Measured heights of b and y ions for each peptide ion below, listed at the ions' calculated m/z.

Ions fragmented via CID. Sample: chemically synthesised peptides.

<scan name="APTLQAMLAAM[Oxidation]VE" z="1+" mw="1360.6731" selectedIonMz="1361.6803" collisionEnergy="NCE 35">
<x>1214.63 1115.56 897.49 968.52 826.45 713.37 511.29 851.40 979.46 780.36</x>
<i>100.0 43.0 28.0 26.0 15.0 6.0 2.0 2.0 2.0 1.0</i>
<annotation>"b12" "b11" "b9" "b10" "b8" "b7" "b5" "y8" "y9" "y7"</annotation>
</scan>

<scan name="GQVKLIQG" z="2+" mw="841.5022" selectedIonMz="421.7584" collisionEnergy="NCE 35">
<x>384.24 413.25 639.42 186.09 657.43 558.36 285.16 204.10 329.22 526.33 317.18 320.21</x>
<i>100.0 50.0 30.0 24.0 24.0 18.0 12.0 10.0 3.0 3.0 2.0 1.0</i>
<annotation>"b7 2+" "b4" "b6" "b2" "y6" "y5" "b3" "y2" "y6 2+" "b5" "y3" "b6 2+"</annotation>
</scan>

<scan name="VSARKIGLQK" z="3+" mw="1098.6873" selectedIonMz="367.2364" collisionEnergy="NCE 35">
<x>500.82 457.30 328.22 445.28 542.34 187.11 279.68 477.30 558.36 147.11 271.67 421.78</x>
<i>100.0 23.0 12.0 11.0 5.0 4.0 4.0 3.0 3.0 2.0 2.0 2.0</i>
<annotation>"y9 2+" "y8 2+" "b6 2+" "y4" "b5" "b2" "y5 2+" "b9 2+" "y5" "y1" "b5 2+" "y7 2+"</annotation>
</scan>

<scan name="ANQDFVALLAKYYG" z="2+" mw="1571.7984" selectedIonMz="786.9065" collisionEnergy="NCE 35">
<x>749.39 714.38 751.39 601.30 1334.71 667.86 530.26 1043.55 972.51 898.50 675.31 694.37 859.43 827.47 1171.65 746.35 402.17 576.24 239.10 997.57 1259.67 429.17 586.33 1144.64 1387.73 572.82 630.34</x>
<i>100.0 25.0 22.0 19.0 19.0 15.0 13.0 13.0 12.0 10.0 9.0 9.0 9.0 7.0 7.0 6.0 5.0 4.0 3.0 3.0 3.0 2.0 2.0 2.0 2.0 1.0 1.0</i>
<annotation>"b13 2+" "y6" "y13 2+" "y5" "b12" "b12 2+" "y4" "b10" "b9" "y8" "b6" "y12 2+" "b8" "y7" "b11" "b7" "y3" "b5" "y2" "y9" "y11" "b4" "b11 2+" "y10" "y12" "y10 2+" "y11 2+"</annotation>
</scan>

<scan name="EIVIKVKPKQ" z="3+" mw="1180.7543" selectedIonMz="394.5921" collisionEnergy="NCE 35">
<x>470.32 420.79 364.24 518.35 372.22 147.08 342.20 500.32 599.39 243.13</x>
<i>100.0 56.2 46.9 40.6 21.9 12.5 6.2 6.2 6.2 3.1</i>
<annotation>"y8 2+" "y7 2+" "y6 2+" "b9 2+" "y3" "y1" "b3" "y4" "y5" "b2"</annotation>
</scan>

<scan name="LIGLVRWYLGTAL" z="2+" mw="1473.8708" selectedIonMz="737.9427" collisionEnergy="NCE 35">
<x>1114.68 1001.59 672.40 637.36 652.45 979.54 474.29 1272.75 1078.60 1248.71 361.21 838.53 1171.70 823.43 557.84 624.86 496.35 397.28 284.20 586.35 681.40 304.19 1343.78 227.18 501.30 539.81 1191.69 326.73 596.35</x>
<i>100.0 66.0 48.0 42.0 25.0 23.0 22.0 19.0 18.0 17.0 16.0 16.0 15.0 13.0 8.0 8.0 7.0 5.0 4.0 4.0 4.0 3.0 3.0 2.0 2.0 2.0 2.0 1.0 1.0</i>
<annotation>"b9" "b8" "b12 2+" "y6" "b6" "y8" "y5" "b11" "y9" "y11" "y4" "b7" "b10" "y7" "b9 2+" "y11 2+" "b5" "b4" "b3" "b10 2+" "y12 2+" "y3" "b12" "b2" "b8 2+" "y9 2+" "y10" "b6 2+" "y10 2+"</annotation>
</scan>

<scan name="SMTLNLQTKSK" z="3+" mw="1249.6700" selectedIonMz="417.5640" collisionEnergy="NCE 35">
<x>516.81 219.08 466.28 582.33 409.74 320.13 463.29</x>
<i>100.0 12.0 7.0 4.0 3.0 2.0 2.0</i>
<annotation>"y9 2+" "b2" "y8 2+" "y10 2+" "y7 2+" "b3" "y4"</annotation>
</scan>

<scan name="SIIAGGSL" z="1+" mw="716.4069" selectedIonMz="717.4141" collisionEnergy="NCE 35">
<x>586.32 517.30 404.21 499.29 385.24 314.21 442.27 276.16 333.18</x>
<i>100.0 63.0 58.0 45.0 30.0 18.0 16.0 3.0 3.0</i>
<annotation>"b7" "y6" "y5" "b6" "b4" "b3" "b5" "y3" "y4"</annotation>
</scan>

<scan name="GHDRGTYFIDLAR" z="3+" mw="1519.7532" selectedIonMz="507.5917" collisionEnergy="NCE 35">
<x>449.25 474.27 467.71 587.35 663.84 524.25 394.18 359.24 581.77 499.77 787.35 934.42 734.42 897.48 312.65 638.31 673.83 246.16 294.18 367.71 606.33 624.28 233.61 195.09 262.12 466.22 175.12 310.11 732.37 528.28</x>
<i>100.0 66.0 56.0 42.0 32.0 31.0 29.0 21.0 20.0 18.0 18.0 15.0 14.0 14.0 7.0 7.0 7.0 6.0 6.0 6.0 6.0 6.0 5.0 3.0 3.0 3.0 2.0 2.0 2.0 1.0</i>
<annotation>"y7 2+" "y4" "b8 2+" "y5" "y11 2+" "b9 2+" "b7 2+" "y3" "b10 2+" "y8 2+" "b7" "b8" "y6" "y7" "b6 2+" "b11 2+" "b12 2+" "y2" "y5 2+" "y6 2+" "y10 2+" "b6" "b4 2+" "b2" "b5 2+" "b4" "y1" "b3" "y12 2+" "y9 2+"</annotation>
</scan>

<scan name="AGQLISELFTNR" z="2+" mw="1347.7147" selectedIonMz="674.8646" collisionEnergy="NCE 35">
<x>866.44 537.28 483.29 390.21 812.45 979.52 779.40 959.52 370.21 650.36 257.12 570.32 1092.60 699.37 1060.57 289.16 610.84 1174.61 639.35</x>
<i>100.0 55.0 37.0 34.0 33.0 32.0 23.0 23.0 21.0 21.0 10.0 10.0 10.0 9.0 9.0 7.0 6.0 3.0 2.0</i>
<annotation>"y7" "y4" "b5" "y3" "b8" "y8" "y6" "b9" "b4" "y5" "b3" "b6" "y9" "b7" "b10" "y2" "y10 2+" "b11" "y11 2+"</annotation>
</scan>

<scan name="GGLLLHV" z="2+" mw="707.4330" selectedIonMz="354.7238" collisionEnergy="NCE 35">
<x>368.23 481.31 297.70 341.22 228.13 255.15 591.36 454.30 594.40 296.18 326.21 118.09 115.05</x>
<i>100.0 89.0 61.0 56.0 39.0 17.0 15.0 13.0 11.0 6.0 5.0 3.0 2.0</i>
<annotation>"y3" "y4" "y5 2+" "b4" "b3" "y2" "b6" "b5" "y5" "b6 2+" "y6 2+" "y1" "b2"</annotation>
</scan>

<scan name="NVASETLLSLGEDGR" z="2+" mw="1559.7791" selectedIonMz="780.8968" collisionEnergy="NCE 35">
<x>733.35 533.23 846.43 828.45 646.32 715.36 476.21 915.48 1085.58 959.52 1060.56 1347.68 1028.56 1276.64 674.34 347.17 1214.63 602.28 1189.61 1329.65 232.14 285.16 723.88 372.19 501.23 595.31 638.82 1386.67</x>
<i>100.0 96.0 47.0 42.0 37.0 23.0 20.0 20.0 18.0 15.0 15.0 15.0 14.0 12.0 10.0 9.0 7.0 6.0 6.0 6.0 5.0 4.0 3.0 2.0 2.0 2.0 1.0 1.0</i>
<annotation>"y7" "y5" "y8" "b8" "y6" "b7" "y4" "b9" "b11" "y9" "y10" "y13" "b10" "y12" "y13 2+" "y3" "b12" "b6" "y11" "b13" "y2" "b3" "y14 2+" "b4" "b5" "y11 2+" "y12 2+" "b14"</annotation>
</scan>

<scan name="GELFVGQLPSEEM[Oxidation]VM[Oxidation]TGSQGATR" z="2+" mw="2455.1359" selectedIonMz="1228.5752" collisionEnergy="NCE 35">
<x>1612.69 844.46 1725.78 924.42 1910.86 1299.57 777.38 806.85 955.93 1005.47 676.34 1023.49 1170.52 1532.73 731.37 1079.00 1135.54 1157.58 1515.64 714.81 1428.61 1679.77 404.23 532.28 546.29 619.32 863.39 1286.63 1433.66 1780.81 1853.84 941.51 1028.54</x>
<i>100.0 17.0 14.0 10.0 10.0 8.0 7.0 6.0 6.0 6.0 5.0 5.0 5.0 5.0 4.0 4.0 4.0 4.0 4.0 3.0 3.0 3.0 2.0 2.0 2.0 2.0 2.0 2.0 2.0 2.0 2.0 1.0 1.0</i>
<annotation>"y15" "b8" "y16" "y9" "y18" "y12" "y8" "y15 2+" "y18 2+" "y19 2+" "y7" "y10" "y11" "b14" "b7" "y20 2+" "y21 2+" "b11" "y14" "y13 2+" "y13" "b15" "y4" "y5" "b5" "y6" "y16 2+" "b12" "b13" "b16" "y17" "b9" "b10"</annotation>
</scan>

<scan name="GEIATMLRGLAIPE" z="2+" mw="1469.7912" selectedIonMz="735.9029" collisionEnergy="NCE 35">
<x>1226.69 245.11 1113.61 707.39 613.85 1042.57 358.20 557.31 599.34 662.38 872.47 429.23 755.44 868.53</x>
<i>100.0 35.0 15.0 14.0 12.0 11.0 7.0 5.0 4.0 4.0 3.0 2.0 1.0 1.0</i>
<annotation>"b12" "y2" "b11" "y13 2+" "b12 2+" "b10" "y3" "b11 2+" "y6" "b13 2+" "b8" "y4" "y7" "y8"</annotation>
</scan>